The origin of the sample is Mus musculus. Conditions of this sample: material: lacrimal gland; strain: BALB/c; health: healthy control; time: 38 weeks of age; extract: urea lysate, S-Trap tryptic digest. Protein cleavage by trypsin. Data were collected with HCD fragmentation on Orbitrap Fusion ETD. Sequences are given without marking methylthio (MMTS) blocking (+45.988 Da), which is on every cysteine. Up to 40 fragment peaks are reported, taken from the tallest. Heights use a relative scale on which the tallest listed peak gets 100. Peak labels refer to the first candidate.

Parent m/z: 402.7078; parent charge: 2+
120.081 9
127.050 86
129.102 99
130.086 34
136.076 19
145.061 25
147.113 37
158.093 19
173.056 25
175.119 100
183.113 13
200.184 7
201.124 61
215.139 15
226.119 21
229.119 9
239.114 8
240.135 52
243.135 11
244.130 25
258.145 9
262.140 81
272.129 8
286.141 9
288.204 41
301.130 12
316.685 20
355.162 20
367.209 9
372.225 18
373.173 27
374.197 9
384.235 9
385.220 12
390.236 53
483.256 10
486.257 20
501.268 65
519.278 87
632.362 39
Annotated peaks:
m/z 147.113: y(1)
m/z 390.236: y(4)
m/z 519.278: y(5)
m/z 632.362: y(6)
m/z 316.685: y(6)++
m/z 173.056: b(2)
m/z 286.141: b(3)
m/z 129.102: y(1)-H2O
m/z 130.086: y(1)-NH3
m/z 372.225: y(4)-H2O
m/z 501.268: y(5)-H2O
m/z 145.061: a(2)
m/z 258.145: a(3)
m/z 226.119: internal-VSG-H2O
m/z 244.130: internal-VSG
m/z 373.173: internal-EVSG
Likeliest peptide: DGLEVSGK, 30%; DGELVSGK, 15%; EKDVADK, 5%
Precursor neutral mass: 803.401 Da